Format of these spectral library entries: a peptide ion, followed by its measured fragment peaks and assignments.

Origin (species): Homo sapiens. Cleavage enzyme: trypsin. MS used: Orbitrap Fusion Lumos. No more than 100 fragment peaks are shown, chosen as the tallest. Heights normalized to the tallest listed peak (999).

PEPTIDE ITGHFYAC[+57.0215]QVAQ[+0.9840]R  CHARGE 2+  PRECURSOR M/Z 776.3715
1143.531 (999) = y9
996.462 (916) = y8
833.398 (480) = y7
381.227 (313) = a4
409.221 (261) = b4
640.799 (215) = y10 2+
195.088 (214) = internal GH
762.365 (190) = y6
720.338 (180) = y12 2+ 13C
296.137 (176) = internal TGH
110.072 (161) = immonium H
669.309 (159) = y11 2+
556.291 (153) = b5
719.838 (151) = y12 2+
167.093 (146) = internal GH-CO
175.119 (142) = y1
1142.548 (126)
995.476 (124)
1337.624 (123) = y11
528.295 (114) = a5
832.413 (95)
651.791 (94)
443.206 (94) = internal TGHF
767.370 (88) = parent-H2O 2+
342.160 (79) = internal GHF
640.309 (78)
285.135 (76) = internal HF
375.198 (67) = y3
1145.521 (66)
719.353 (63) = b6
602.326 (58) = y5
187.144 (57) = a2
1078.489 (48) = b9
474.274 (47) = y4
632.292 (43) = y10-NH3 2+
685.844 (42)
178.135 (42)
257.139 (41) = internal HF-CO
215.141 (39) = b2
260.467 (34)
220.511 (34)
136.075 (26) = immonium Y
113.887 (23)
Confidence in the match: confident, 98%